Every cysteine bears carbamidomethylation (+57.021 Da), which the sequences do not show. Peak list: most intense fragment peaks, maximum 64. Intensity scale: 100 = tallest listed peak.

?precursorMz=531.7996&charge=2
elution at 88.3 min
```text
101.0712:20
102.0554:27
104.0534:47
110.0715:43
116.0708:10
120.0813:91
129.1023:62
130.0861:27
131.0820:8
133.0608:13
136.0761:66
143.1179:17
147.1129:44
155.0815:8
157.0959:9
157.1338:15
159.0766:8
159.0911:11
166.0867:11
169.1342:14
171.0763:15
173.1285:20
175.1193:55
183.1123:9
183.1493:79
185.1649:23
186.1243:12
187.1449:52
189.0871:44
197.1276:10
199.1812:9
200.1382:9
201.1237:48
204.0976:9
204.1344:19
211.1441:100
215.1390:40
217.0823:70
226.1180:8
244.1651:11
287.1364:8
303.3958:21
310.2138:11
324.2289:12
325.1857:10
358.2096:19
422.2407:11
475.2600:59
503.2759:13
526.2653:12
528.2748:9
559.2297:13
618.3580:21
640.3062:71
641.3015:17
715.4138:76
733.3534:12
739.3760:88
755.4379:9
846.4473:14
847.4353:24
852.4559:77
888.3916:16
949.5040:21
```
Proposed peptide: LPLVNSYTR
Confidence in the match: near certain
Other possibilities: none
PTMs: none; Elemental formula: C48H79N13O14; Calculated mass: 1061.5869 Da; Error: -2.2 ppm; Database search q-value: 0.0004; Source protein: Huntingtin (HTT, P42858); Taxon: Homo sapiens; Order not fixed by the main ion series: S6-T8
Peak identities: imm. Y = 136.0761; y1 = 175.1193; a2 = 183.1493; b2 = 211.1441; internal-PLV = 310.2138; b3 = 324.2289; y8++ = 475.2600; y4 = 526.2653; y5 = 640.3062; y6 = 739.3760; y7 = 852.4559; y8 = 949.5040

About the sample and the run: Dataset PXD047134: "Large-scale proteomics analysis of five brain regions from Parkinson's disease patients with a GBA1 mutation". Species of origin: Homo sapiens. The sample: material: brain tissue; clinical group: idiopathic Parkinson's disease. Enzyme: trypsin. Instrument = Q Exactive HF; fragmentation = HCD.